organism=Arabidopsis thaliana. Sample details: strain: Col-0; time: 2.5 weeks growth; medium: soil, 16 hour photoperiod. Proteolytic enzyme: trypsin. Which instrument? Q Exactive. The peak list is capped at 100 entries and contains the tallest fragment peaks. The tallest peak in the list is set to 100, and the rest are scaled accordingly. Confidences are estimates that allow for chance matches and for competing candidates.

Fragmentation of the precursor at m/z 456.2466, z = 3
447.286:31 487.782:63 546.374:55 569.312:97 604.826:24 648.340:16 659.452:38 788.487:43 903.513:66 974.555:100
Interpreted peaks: {"447.286": "y4", "659.452": "y6", "788.487": "y7", "903.513": "y8", "974.555": "y9", "487.782": "y9^2+", "569.312": "y10^2+", "604.826": "y11^2+", "648.340": "y12^2+"}
Plausible peptides:
1. ASAYADELVKTAK 99%
Modifications: none; Mass error: +2.9 ppm; Matched intensity: 90%; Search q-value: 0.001; Termini: one end was not made by the enzyme; Residues whose order the peaks leave open: L8-V9, K10-K13